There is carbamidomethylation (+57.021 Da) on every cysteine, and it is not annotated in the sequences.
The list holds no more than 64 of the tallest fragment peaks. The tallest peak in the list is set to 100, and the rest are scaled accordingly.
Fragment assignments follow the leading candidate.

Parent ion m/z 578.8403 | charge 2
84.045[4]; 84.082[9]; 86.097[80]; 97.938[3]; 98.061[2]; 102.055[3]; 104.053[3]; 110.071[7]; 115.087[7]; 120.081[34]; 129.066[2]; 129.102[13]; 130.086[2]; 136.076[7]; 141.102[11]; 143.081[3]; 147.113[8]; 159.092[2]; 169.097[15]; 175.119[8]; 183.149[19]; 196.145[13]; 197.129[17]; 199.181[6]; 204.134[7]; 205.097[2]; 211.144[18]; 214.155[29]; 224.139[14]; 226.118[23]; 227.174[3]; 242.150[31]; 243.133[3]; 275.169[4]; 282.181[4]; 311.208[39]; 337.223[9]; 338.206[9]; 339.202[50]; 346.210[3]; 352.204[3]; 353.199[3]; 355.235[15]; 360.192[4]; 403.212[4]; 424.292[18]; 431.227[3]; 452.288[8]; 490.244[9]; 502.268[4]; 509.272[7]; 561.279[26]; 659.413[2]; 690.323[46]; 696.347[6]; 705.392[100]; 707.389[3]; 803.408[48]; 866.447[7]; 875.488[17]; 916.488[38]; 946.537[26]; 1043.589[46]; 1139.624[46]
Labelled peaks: 147.11 y1; 204.13 y2; 275.17 y3; 346.21 y4; 509.27 y5; 705.39 y7; 353.20 y7^2+; 875.49 y9; 946.54 y10; 1043.59 y11; 211.14 b2; 282.18 b3; 339.20 b4; 452.29 b5; 129.10 y1-H2O; 130.09 y1-NH3; 183.15 a2; 311.21 a4; 424.29 a5; 115.09 int(AA-CO); 129.07 int(AG); 141.10 int(PA-CO); 143.08 int(AA); 169.10 int(PA); 197.13 int(PV); 226.12 int(PAG); 242.15 int(AGI); 360.19 int(PVY); 431.23 int(PVYA); 502.27 int(PVYAA); 84.08 imm. K-NH3; 86.10 imm. L/I; 136.08 imm. Y
Sequences that fit:
1. LPAGIPVYAAGK 0.99
Modifications: none
Theoretical neutral mass: 1155.6652 Da
Precursor mass error: +0.7 ppm
Share of listed intensity explained: 60%
Bonds covered: 10 of 11
Protein's organism: Nematostella vectensis
Order not fixed by the main ion series: P6-V7

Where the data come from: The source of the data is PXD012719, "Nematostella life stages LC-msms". This one is from Nematostella vectensis. Digest: trypsin. MS/MS acquired on Q Exactive. Where isotope peaks gave a fragment's charge, it was converted to its singly charged m/z.